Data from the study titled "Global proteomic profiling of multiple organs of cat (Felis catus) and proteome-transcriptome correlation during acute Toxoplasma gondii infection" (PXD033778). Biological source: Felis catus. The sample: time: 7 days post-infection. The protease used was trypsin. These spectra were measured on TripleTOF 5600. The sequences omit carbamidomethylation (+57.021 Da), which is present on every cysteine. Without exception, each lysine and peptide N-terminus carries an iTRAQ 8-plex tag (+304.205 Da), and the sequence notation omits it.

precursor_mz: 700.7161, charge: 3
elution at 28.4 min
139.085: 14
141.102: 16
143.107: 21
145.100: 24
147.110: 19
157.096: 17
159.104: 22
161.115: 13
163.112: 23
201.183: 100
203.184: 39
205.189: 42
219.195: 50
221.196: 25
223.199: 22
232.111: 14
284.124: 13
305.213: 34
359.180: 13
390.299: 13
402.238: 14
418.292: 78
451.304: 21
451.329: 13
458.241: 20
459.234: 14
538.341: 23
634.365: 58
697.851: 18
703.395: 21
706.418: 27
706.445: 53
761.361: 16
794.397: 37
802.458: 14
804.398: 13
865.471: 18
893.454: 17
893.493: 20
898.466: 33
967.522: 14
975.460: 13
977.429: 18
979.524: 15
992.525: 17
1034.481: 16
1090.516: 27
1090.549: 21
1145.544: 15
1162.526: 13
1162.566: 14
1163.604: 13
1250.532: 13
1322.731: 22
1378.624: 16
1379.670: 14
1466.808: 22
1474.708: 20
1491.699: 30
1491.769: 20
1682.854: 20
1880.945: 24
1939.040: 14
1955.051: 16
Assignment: LTDCVVMRDPASK, probability 0.99
PTMs: only the fixed ones | Formula: C75[13C]14H154N24[15N]2O27S2 | Precursor mass error: -3.0 ppm | Cleavages seen: 8 of 12 | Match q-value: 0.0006 | Neutral mass: 2099.126 Da | Stretches of unproven order: T2-D3, M7-D9, S12-K13
Fragment matches:
  284.124 int. DPA
  390.299 a1
  402.238 y5-H2O^2
  418.292 b1
  538.341 y2
  634.365 b3
  697.851 b9^2
  706.445 y4
  794.397 b4
  865.471 a5
  893.454 b5
  992.525 b6
  1474.708 b10-NH3
  1491.769 b10
  1682.854 y12